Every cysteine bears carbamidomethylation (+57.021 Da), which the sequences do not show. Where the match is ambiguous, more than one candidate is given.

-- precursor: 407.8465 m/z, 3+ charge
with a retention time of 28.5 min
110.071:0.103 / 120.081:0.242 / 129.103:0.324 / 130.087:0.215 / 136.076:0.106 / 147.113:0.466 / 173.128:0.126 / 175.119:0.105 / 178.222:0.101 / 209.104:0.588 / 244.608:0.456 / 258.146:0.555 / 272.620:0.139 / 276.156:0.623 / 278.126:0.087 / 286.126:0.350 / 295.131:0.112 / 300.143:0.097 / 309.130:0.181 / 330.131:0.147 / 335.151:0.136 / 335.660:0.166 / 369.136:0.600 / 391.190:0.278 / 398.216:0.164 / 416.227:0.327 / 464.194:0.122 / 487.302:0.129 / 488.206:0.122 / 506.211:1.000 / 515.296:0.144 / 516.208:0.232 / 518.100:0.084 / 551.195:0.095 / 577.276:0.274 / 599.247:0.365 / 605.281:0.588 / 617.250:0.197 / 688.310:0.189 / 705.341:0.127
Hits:
1. AHCFTVDDEK: 0.99
Molecular formula: C51H76N14O19S | Calculated mass: 1220.5132 Da | Explained intensity: 63% | Cleavages seen: 7 of 9 | Specificity: one end was not made by the enzyme
Ions assigned:
- 110.071: imm. H
- 120.081: imm. F
- 129.103: y1-H2O
- 130.087: y1-NH3
- 147.113: y1
- 209.104: b2
- 258.146: y2-H2O
- 276.156: y2
- 309.130: b5^2
- 330.131: int VDD
- 369.136: b3
- 488.206: y4-H2O
- 506.211: y4
- 516.208: b4
- 599.247: b5-H2O
- 605.281: y5
- 617.250: b5

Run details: The digesting enzyme was trypsin. The instrument was Orbitrap Fusion Lumos, and the fragmentation method was HCD.